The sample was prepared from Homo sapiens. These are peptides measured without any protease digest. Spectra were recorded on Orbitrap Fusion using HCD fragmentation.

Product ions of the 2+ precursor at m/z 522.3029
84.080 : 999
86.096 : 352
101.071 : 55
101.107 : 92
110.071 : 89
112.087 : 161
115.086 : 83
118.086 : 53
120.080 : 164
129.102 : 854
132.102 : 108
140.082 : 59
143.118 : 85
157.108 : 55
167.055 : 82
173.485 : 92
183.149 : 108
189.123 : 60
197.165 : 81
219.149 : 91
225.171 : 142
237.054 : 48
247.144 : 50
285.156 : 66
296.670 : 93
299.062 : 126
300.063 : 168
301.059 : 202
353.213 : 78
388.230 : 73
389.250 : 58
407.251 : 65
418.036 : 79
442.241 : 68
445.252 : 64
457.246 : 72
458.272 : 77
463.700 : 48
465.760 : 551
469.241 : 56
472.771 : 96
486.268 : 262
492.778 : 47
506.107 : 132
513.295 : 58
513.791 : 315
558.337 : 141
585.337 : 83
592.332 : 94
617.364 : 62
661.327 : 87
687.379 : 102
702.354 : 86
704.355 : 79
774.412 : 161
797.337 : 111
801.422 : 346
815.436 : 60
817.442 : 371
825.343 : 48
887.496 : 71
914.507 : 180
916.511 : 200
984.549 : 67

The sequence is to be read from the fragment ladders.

Precursor m/z 522.3029 at 2+ works out to 1042.591 Da neutral mass.

y-ion series, C-terminus onward, starting at 19.018 (water plus a proton):
y1 132.102: +113.084 = L/I
y2 189.123: +57.021 = G
y(n) 558.337: +369.214 = a gap that this step does not resolve
y(n) 687.379: +129.042 = E
y(n) 774.412: +87.033 = S
y(n) 887.496: +113.084 = L/I
MH+ - last y ion: 156.10 = R

From the N-terminus, the b series, with one proton (1.007) as its origin:
b(n) 486.268: +485.261 = a gap that this step does not resolve
b(n) 585.337: +99.069 = V

Joining the ladders at b 585.337 and y 189.123: 270.15 = a mass that would fit N + R

So far the sequence reads RLSEV<270.15>GL, with masses in place of the unread parts. Leu and Ile weigh the same, so both are written L.

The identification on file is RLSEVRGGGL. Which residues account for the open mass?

270.15 = RGG (calculated 270.144)
The peptide's calculated mass is 1042.588 Da.

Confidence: 99%
Peak annotations: 132.10 [y1+ +L]; 189.12 [y2+ +G]; 558.34 [y6+]; 687.38 [y7+ +E]; 774.41 [y8+ +S]; 887.50 [y9+ +L]; 486.27 [b4+]; 585.34 [b5+ +V]; 285.16 [y4-H2O+]; 442.24 [y5-NH3+]; 469.24 [b4-NH3+]; 458.27 [a4+]; 513.30 [precursor-H2O++]; 513.79 [precursor-NH3++]; 86.10 [Imm-L/I]; 112.09 [Imm-R-NH3]
Probably co-isolated: KVAEVETRL (2+, m/z 522.81): 389.25 [y3+]; 617.36 [y5+]; 817.44 [y7+]; 916.51 [y8+]